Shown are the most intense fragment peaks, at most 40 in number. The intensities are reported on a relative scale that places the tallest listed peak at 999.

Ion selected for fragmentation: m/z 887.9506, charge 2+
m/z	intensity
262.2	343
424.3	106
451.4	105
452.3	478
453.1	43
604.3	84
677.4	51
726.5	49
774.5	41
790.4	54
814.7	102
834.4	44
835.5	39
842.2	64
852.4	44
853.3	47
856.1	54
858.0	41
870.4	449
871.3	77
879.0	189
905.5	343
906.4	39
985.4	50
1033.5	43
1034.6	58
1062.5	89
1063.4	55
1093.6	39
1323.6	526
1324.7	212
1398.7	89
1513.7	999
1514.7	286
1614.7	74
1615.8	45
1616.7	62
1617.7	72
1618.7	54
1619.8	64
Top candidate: (tmtpro)-FPQLDSTSFAN(deam)SR
Conf.: almost certain
Modified residues: a TMTpro tag on the N-terminus and deamidation on N11
Mass error: +0.5 ppm
Cleavages seen: 7 of 12
Protein: Fatty acid synthase (FASN, P49327)
Order not fixed by the main ion series: P2-Q3, S6-T7, S8-A10, S12-R13
Annotation:
- 1513.7: b11
- 1323.6: y12
- 452.3: b1
- 870.4: y8
- 262.2: y2
- 905.5: b5
- 1514.7: b11 M+1
- 1324.7: y12 M+1
- 879.0: precursor-H2O 2+
- 424.3: a1
- 1398.7: b10
- 871.3: y8 M+1
- 790.4: b4
- 677.4: b3
- 985.4: y9
- 853.3: y8-NH3
- 852.4: y8-H2O
- 453.1: b1 M+1
- 1093.6: b7
- 906.4: b5 M+1

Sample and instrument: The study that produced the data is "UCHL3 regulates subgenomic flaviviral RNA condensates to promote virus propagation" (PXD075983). Organism(s): Homo sapiens. Biotin-labelled proteins captured on streptavidin magnetic beads, eluted by boiling, digested, TMT labelled, peptides fractionated; LC-MS/MS on Q Exactive Orbitrap. Conditions of this sample: strain: HEK293; material: streptavidin pulldown of cell lysate; extract: biotinylated proteins (BASU proximity labelling, streptavidin enrichment); mixed conditions: ZIKV sfRNA-BoxB or control RNA motif, Zika virus or mock infection. The proteins underwent trypsin digestion. Peptides were fragmented with CID and the spectra were recorded on Q Exactive HF. The fragment scans are low resolution (about ±0.5 m/z).